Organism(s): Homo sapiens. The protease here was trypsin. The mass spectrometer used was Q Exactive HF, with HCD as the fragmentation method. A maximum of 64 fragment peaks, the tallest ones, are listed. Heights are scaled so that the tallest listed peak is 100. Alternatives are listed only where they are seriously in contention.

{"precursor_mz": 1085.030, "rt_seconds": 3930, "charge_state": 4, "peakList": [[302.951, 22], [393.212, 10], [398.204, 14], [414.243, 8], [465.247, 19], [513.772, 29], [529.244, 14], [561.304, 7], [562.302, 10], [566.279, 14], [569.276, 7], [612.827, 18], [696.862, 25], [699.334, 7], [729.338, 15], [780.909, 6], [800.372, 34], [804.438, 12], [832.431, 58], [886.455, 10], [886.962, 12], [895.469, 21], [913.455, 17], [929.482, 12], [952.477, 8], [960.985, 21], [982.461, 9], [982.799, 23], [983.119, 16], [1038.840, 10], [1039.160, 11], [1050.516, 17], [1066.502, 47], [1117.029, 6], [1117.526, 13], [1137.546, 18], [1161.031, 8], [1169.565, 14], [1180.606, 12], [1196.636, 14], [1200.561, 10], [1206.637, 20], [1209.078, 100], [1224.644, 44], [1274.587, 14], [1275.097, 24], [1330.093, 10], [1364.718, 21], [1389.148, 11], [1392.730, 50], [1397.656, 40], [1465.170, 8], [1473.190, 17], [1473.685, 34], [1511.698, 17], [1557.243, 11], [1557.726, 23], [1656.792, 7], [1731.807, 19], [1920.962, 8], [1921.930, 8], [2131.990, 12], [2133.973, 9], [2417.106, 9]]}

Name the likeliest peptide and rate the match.
(+42.01)-SKRPSYAPPPTPAPATQMPSTPGFVGYNPYSHLAYNNYR
Assignment confidence: 85%
Lower-ranked matches: SK(+42.01)RPSYAPPPTPAPATQMPSTPGFVGYNPYSHLAYNNYR [15%]
The site of the modification is ambiguous.

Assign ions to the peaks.
int(PPPT) 393.21 | int(PATQ) 398.20 | b3 414.24 | b8²⁺ 465.25 | b9²⁺ 513.77 | int(PATQM) 529.24 | int(PPPTPA) 561.30 | b10²⁺ 562.30 | y4 566.28 | y9²⁺ 569.28 | b11²⁺ 612.83 | b13²⁺ 696.86 | y11²⁺ 699.33 | y5 729.34 | b15²⁺ 780.91 | y6 800.37 | a7 804.44 | b7 832.43 | b17-H2O²⁺ 886.46 | b17-NH3²⁺ 886.96 | b17²⁺ 895.47 | y7 913.46 | b8 929.48 | b18-NH3²⁺ 952.48 | b18²⁺ 960.99 | y26³⁺ 982.46 | y26³⁺ M+1 982.80 | y8 1050.52 | y18²⁺ 1066.50 | y19²⁺ 1117.03 | y19²⁺ M+1 1117.53 | y9 1137.55 | b23²⁺ 1180.61 | y21-NH3²⁺ 1200.56 | b11-H2O 1206.64 | y21²⁺ 1209.08 | b11 1224.64 | y22²⁺ 1274.59 | y22²⁺ M+1 1275.10 | y23-NH3²⁺ 1330.09 | y24²⁺ 1389.15 | b13 1392.73 | y11 1397.66 | y26²⁺ 1473.19 | y26²⁺ M+1 1473.69 | y12 1511.70 | y28²⁺ 1557.24 | y14 1731.81 | b18 1920.96 | y18 2131.99 | y21 2417.11